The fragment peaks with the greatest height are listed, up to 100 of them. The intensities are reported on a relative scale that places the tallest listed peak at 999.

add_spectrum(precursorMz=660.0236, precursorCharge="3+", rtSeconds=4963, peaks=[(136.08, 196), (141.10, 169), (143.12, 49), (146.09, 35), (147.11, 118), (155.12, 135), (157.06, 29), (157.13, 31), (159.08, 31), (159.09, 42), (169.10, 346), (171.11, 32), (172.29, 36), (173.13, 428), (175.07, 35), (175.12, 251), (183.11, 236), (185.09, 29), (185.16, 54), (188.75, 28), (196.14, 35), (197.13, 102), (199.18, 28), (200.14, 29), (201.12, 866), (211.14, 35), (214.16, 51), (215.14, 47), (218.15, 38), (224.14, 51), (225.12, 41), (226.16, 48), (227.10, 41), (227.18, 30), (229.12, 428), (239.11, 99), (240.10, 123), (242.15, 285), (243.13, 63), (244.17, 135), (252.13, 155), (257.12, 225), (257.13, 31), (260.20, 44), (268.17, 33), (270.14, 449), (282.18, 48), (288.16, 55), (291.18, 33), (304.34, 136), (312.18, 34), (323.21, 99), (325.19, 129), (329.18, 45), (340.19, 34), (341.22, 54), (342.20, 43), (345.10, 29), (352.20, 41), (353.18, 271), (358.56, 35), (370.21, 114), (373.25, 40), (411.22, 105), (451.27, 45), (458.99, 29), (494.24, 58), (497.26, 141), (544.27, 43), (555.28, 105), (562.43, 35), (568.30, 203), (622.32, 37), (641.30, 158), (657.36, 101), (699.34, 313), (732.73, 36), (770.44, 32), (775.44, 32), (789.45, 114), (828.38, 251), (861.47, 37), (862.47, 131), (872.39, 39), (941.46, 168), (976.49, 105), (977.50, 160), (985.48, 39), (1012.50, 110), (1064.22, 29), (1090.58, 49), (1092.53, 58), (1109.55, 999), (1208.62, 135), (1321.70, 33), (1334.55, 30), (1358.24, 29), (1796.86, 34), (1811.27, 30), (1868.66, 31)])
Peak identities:
m/z 175.12: y1 +R
m/z 312.18: y2 +H
m/z 497.26: y4 +NA
m/z 568.30: y5 +A
m/z 699.34: y6 +M
m/z 828.38: y7 +E
m/z 941.46: y8 +L
m/z 1012.50: y9 +A
m/z 1109.55: y10 +P
m/z 555.28: y10 2+
m/z 1208.62: y11 +V
m/z 1321.70: y12 +I
m/z 201.12: b2 +IS
m/z 288.16: b3 +S
m/z 657.36: b6 +IQQ
m/z 770.44: b7 +I
m/z 1092.53: y10-NH3
m/z 183.11: b2-H2O
m/z 270.14: b3-H2O
m/z 173.13: a2
m/z 141.10: internal PA-CO
m/z 157.06: internal SS-H2O
m/z 169.10: internal PA
m/z 175.07: internal SS
m/z 197.13: internal VP
m/z 214.16: internal IQ-CO
m/z 215.14: internal LE-CO
m/z 225.12: internal LE-H2O
m/z 242.15: internal IQ
m/z 243.13: internal LE
m/z 257.12: internal QQ
m/z 268.17: internal VPA
m/z 282.18: internal PAL
m/z 329.18: internal SIQ
m/z 341.22: internal QIV
m/z 370.21: internal IQQ
m/z 411.22: internal PALE
Peptide candidates: {"ISSIQQIVPALEMANAHR": 0.99}
Modifications: none | Elemental formula: C85H144N26O26S | Precursor error: +1.2 ppm | Matched intensity: 61%

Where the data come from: Peptides were generated by digestion with trypsin. Mass spectrometer: Q Exactive.